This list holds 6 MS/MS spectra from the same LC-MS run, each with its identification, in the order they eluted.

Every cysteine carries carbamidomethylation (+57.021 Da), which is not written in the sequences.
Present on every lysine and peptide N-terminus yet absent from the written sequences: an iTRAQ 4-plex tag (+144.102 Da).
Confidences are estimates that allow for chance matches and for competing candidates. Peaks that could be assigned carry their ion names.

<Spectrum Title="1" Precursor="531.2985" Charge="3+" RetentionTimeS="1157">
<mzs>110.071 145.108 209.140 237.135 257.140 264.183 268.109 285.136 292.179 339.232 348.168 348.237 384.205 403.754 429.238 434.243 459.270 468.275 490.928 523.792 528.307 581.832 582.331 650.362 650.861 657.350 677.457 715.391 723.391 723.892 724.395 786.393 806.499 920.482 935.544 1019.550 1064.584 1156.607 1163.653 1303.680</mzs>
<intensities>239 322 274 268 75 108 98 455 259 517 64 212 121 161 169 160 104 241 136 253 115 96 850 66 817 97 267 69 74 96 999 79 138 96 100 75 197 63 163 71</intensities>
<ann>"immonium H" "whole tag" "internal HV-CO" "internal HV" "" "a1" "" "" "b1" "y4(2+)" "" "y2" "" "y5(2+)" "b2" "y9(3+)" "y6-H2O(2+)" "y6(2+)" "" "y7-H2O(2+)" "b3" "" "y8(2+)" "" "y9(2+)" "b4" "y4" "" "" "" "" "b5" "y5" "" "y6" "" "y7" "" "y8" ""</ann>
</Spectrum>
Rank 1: FHVEEEGKGK (99%)

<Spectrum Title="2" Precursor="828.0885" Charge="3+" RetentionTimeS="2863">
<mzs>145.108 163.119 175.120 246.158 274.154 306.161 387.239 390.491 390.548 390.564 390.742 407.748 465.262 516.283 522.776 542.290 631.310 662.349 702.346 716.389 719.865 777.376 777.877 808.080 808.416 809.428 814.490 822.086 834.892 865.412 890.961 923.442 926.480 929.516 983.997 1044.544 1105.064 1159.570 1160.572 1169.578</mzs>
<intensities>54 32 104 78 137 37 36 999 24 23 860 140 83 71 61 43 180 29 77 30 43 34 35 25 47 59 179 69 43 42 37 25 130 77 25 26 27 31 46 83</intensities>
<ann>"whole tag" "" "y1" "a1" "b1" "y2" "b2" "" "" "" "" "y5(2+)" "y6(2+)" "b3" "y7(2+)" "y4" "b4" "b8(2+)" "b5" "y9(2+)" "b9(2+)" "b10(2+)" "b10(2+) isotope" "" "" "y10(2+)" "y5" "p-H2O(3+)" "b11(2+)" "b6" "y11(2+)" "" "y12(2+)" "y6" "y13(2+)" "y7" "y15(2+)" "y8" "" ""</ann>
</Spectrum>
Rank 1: ELEDAYWKDDDKHVMR (99%)

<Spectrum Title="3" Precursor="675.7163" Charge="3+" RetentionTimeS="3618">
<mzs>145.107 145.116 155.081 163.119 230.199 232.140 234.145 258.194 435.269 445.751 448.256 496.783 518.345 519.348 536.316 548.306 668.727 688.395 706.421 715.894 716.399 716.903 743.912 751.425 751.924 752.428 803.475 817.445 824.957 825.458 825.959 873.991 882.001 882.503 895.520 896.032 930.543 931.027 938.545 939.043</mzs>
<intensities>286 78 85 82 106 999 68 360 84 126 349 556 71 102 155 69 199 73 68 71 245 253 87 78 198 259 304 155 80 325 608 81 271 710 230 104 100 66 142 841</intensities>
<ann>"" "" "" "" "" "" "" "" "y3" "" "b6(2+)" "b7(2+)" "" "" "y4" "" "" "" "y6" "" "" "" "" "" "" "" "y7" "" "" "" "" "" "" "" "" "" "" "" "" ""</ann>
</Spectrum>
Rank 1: RVHLMNPMVPGLTGSK (90%)

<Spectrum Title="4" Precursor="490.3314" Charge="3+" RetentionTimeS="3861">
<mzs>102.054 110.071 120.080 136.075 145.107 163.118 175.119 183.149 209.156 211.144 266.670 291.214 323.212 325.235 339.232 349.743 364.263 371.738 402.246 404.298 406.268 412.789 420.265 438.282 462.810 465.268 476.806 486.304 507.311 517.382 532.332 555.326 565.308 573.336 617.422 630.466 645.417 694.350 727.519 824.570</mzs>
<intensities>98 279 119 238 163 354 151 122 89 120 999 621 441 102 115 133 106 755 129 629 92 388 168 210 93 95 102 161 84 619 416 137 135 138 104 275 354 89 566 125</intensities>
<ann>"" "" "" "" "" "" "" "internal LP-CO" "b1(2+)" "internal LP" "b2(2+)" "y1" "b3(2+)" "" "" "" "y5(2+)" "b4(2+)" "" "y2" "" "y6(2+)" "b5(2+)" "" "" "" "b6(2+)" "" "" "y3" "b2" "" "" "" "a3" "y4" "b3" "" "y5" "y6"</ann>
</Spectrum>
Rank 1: KDLPPLLLK (99%)

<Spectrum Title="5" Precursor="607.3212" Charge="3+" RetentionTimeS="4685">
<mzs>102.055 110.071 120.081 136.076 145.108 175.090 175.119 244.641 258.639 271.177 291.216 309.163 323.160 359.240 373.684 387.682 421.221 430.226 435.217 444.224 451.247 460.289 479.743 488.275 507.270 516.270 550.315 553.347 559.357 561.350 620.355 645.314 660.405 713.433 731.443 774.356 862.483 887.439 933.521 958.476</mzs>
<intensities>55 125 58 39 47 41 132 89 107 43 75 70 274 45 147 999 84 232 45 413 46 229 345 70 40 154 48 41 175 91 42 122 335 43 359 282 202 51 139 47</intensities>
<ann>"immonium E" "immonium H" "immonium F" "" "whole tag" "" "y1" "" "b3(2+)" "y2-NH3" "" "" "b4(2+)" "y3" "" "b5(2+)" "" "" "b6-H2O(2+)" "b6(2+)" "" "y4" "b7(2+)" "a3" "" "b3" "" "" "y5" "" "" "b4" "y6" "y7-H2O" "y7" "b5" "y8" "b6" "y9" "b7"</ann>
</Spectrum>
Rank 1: FSHEEIAMATVTALR (99%)

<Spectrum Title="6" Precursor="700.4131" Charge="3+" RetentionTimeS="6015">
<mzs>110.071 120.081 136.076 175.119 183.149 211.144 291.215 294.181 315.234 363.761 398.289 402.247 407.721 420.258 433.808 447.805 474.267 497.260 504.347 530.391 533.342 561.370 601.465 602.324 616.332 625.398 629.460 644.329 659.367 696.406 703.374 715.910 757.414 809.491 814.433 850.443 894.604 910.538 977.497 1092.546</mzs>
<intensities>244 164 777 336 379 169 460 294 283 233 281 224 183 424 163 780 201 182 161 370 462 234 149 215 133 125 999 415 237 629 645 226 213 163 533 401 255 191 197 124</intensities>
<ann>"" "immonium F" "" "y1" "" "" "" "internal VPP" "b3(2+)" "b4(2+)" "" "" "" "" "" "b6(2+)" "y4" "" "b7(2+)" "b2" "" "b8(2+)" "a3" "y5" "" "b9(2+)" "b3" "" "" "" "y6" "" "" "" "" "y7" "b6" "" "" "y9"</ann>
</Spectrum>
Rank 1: LKVPPAINQFTQALDR (99%)

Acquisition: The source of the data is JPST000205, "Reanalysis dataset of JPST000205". Biological source: Homo sapiens. Quantitative proteomics comparing a metastatic clone of the colorectal cancer cell line HCT116 with its non-metastatic parent clone. Samples were iTRAQ 4-plex labelled (metastatic: 116/117. iTRAQ 4-plex labelled peptides from HCT116 clones, SCX fractionation, reversed-phase LC-MS/MS on LTQ Orbitrap Velos with HCD (and CID) fragmentation. Sample conditions: strain: HCT116; material: cells; health: colorectal cancer; itraq mix: metastatic clone (116, 117) vs non-metastatic parent clone (114, 115). Protein cleavage by trypsin. Tandem mass spectra were obtained on LTQ Orbitrap Velos.